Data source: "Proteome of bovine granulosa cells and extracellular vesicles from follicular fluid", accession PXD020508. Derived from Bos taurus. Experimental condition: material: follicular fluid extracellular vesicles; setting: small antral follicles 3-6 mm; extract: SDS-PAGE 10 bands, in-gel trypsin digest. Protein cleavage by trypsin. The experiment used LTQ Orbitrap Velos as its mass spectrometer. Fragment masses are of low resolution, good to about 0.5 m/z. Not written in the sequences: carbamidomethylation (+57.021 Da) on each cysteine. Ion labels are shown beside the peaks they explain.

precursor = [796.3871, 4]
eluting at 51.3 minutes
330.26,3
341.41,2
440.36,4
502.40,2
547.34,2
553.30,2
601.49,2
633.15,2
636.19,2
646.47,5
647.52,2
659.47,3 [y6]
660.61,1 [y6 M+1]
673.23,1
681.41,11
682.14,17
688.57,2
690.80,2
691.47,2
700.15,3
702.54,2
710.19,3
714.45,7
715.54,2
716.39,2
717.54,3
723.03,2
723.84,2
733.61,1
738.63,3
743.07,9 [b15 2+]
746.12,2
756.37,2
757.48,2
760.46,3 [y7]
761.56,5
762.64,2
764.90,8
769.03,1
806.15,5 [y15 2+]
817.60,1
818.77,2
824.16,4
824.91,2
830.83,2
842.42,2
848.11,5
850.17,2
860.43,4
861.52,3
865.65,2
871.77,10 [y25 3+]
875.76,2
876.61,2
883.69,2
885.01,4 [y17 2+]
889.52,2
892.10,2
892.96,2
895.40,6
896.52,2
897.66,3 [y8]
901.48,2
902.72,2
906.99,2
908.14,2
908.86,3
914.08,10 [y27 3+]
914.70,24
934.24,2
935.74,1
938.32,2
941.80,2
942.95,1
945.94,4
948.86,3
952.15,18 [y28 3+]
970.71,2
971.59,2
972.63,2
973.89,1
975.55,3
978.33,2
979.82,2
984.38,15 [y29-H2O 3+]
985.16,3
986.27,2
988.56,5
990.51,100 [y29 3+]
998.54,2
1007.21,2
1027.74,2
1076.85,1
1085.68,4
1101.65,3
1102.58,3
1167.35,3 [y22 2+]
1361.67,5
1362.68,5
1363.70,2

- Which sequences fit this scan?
    TIDLGAAAHYTGDKASPDQNASTHTPQSSLK (99%)

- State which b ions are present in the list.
  b15.

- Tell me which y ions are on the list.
  y6, y7, y8, y15, y17, y22, y25, y27, y28 and y29.

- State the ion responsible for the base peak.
  m/z 990.51 is labelled y29 3+, which refers to the last 29 residues (DLGAAAHYTGDKASPDQNASTHTPQSSLK), charge 3+.

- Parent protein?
  Clathrin interactor 1 (CLINT1, A7Z035), residues 284 to 314.